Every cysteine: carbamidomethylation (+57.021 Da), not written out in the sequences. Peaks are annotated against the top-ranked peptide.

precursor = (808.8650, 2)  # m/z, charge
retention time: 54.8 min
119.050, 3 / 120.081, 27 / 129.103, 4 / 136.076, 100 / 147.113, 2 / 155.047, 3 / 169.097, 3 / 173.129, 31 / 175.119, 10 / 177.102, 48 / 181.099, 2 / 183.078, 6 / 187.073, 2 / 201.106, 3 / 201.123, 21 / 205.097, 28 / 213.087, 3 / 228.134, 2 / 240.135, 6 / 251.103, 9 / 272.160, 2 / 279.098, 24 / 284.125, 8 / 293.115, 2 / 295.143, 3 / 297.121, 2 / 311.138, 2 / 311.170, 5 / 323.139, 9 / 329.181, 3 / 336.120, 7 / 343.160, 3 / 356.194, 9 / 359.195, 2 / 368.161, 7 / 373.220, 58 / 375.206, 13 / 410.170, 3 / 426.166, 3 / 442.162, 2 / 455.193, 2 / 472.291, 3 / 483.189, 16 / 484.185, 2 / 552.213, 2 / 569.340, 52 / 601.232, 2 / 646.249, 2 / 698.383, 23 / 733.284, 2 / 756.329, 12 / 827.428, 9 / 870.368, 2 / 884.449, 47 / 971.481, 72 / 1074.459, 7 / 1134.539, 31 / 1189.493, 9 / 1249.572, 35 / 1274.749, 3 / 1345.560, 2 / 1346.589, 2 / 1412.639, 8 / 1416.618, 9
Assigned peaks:
120.081: immonium F
136.076: immonium Y
175.119: y1
177.102: a2
187.073: internal GE
205.097: b2
251.103: internal YS
279.098: internal YD
311.138: internal FY
356.194: y3-NH3
368.161: b3
373.220: y3
426.166: internal FYD
442.162: internal YDY
455.193: a4
472.291: y4
483.189: b4
569.340: y5
646.249: b5
698.383: y6
733.284: b6
827.428: y7
884.449: y8
971.481: y9
1134.539: y10
1249.572: y11
1412.639: y12
Proposed sequence: GFYDYSGEEPVPTR (99%)
PTMs: none
Chemical formula: C73H101N17O25
Error: -0.0 ppm
From protein: 3-hydroxyacyl-CoA dehydrogenase (Pden_2552, A1B545)
Location: 278-291

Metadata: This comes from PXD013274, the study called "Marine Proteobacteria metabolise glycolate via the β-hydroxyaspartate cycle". The biological material was derived from Paracoccus denitrificans PD1222. Experimental condition: strain: PD1222; material: cells; time: mid-exponential phase; extract: SDS lysate, tryptic peptides (SP3). Enzyme used for proteolysis: trypsin. MS instrument: Q Exactive.